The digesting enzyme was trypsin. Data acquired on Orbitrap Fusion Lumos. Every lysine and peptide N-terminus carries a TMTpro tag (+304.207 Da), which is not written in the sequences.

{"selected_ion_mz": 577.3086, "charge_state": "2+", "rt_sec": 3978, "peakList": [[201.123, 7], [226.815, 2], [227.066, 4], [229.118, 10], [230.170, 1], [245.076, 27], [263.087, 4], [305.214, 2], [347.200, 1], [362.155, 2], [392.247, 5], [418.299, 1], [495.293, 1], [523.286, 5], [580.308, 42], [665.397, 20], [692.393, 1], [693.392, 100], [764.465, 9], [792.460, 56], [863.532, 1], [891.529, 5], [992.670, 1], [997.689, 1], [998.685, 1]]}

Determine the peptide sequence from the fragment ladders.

In neutral form, the 2+ precursor at m/z 577.3086 has a mass of 1152.603 Da.

From the N-terminus, the b series, with one proton (1.007) as its origin:
b1 392.247: +391.240 = S with the terminal +304.21
b2 523.286: +131.039 = M
b3 580.308: +57.022 = G
b4 693.392: +113.084 = L/I
b5 792.460: +99.068 = V
b6 891.529: +99.069 = V
MH+ - H2O - last b ion: 244.07 = a gap, perhaps D + E, or M(+15.99) + P

These singly charged ions give only part of the sequence: SMGLVV<gap 244.07>. L stands for leucine or isoleucine, which have the same mass.

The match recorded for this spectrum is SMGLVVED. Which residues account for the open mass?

The gap of 244.07 is ED, calculated 244.070.
The whole peptide comes to 1152.602 Da, against 1152.603 measured.

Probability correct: 99%
Annotation: 263.09 -> y2; 362.16 -> y3; 392.25 -> b1; 523.29 -> b2; 580.31 -> b3; 693.39 -> b4; 792.46 -> b5; 891.53 -> b6; 245.08 -> y2-18; 495.29 -> a2; 665.40 -> a4; 764.47 -> a5; 863.53 -> a6; 201.12 -> internal VE-28; 229.12 -> internal VE; 305.21 -> whole tag